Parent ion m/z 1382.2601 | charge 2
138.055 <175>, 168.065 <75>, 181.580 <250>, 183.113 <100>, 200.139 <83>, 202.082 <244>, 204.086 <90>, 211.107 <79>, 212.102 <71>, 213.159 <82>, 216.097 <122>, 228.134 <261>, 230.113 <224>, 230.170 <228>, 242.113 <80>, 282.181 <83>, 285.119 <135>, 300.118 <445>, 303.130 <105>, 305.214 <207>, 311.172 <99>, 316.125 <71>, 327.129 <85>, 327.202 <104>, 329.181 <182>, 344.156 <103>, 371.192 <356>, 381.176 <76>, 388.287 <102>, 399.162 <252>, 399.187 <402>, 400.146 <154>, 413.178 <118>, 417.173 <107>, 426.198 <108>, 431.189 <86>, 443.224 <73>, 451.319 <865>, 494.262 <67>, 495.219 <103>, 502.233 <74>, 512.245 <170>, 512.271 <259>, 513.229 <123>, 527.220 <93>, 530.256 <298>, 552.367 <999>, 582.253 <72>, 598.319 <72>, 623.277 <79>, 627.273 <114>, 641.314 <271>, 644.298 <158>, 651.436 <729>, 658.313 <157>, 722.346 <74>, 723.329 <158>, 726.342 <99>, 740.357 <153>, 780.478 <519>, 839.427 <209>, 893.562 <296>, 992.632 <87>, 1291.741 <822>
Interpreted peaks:
a(2) 200.139
NS internal 202.082
b(2)-NH3 211.107
TQ-H2O internal 212.102
VL internal 213.159
NT internal 216.097
b(2) 228.134
TQ internal 230.113
SNT-H2O internal 285.119
PSD internal 300.118
SNT internal 303.130
whole tag 305.214
TQV-H2O internal 311.172
NSN internal 316.125
QVV internal 327.202
TQV internal 329.181
NTQ internal 344.156
PSDV internal 399.187
NSNT internal 417.173
SNTQ internal 431.189
NTQV internal 443.224
y(1) 451.319
b(5)-H2O 512.245
PSDVL internal 512.271
b(5)-NH3 513.229
b(5) 530.256
y(2) 552.367
PSDVLE internal 641.314
y(3) 651.436
b(6) 658.313
b(7)-NH3 740.357
y(4) 780.478
b(8)-NH3 839.427
y(5) 893.562
y(6) 992.632
y(9) 1291.741
Possible peptides:
- LNSNTQVVLLSATMPSDVLEVTK(+304.21), probability 0.90
Modifications: a TMTpro tag on K23
Elemental formula: C114[13C]7H208N28[15N]2O40S
Monoisotopic mass: 2762.5060 Da
Backbone bonds with an ion: 10 of 22
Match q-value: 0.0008
Source protein: Eukaryotic initiation factor 4A-I (Eif4a1, P60843)
Organism: Mus musculus
Measured neutral mass: 2762.506 Da
Order taken from the database: L1-N2, S3-T5, V7-M14, P15-D17

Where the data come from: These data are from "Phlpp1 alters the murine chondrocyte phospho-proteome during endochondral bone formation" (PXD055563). Sampled organism(s): Mus musculus. The sample: material: chondrocytes; extract: total protein (unenriched); fraction: 04. Proteolysis was carried out with trypsin. Mass spectrometer: Orbitrap Fusion Lumos.